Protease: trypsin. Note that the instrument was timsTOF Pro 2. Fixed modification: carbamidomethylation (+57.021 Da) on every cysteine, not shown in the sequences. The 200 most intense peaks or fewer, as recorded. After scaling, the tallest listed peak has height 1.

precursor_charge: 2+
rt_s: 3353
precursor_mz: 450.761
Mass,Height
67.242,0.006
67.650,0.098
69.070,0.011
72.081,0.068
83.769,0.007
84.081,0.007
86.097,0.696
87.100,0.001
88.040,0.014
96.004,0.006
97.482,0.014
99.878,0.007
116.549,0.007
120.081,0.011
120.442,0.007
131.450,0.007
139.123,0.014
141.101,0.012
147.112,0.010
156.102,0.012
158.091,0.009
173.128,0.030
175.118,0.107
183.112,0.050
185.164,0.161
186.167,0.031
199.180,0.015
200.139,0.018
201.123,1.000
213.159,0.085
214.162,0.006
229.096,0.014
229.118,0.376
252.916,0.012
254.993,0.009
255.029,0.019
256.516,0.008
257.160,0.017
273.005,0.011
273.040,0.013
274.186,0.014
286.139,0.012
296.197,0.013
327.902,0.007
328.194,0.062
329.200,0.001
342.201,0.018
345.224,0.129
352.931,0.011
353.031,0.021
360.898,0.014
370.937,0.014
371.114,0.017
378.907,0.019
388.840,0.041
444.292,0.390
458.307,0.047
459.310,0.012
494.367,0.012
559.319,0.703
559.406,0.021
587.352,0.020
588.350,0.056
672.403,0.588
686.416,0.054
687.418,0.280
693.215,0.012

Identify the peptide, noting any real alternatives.
DLIDVAVR, probability 0.99

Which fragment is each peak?
Imm-V = 72.081 | Imm-L/I = 86.097 | Imm-L/I isotope = 87.100 | a1 = 88.040 | y1-NH3 = 158.091 | y1 = 175.118 | a2 = 201.123 | b2 = 229.118 | y2-NH3 = 257.160 | y2 = 274.186 | DVA internal = 286.139 | y3-NH3 = 328.194 | y3-NH3 isotope = 329.200 | b3 = 342.201 | y3 = 345.224 | y4 = 444.292 | y5 = 559.319 | y6 = 672.403

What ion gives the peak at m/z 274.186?
The peak at m/z 274.186 is assigned to y2, which represents the last 2 residues (VR), charge 1+.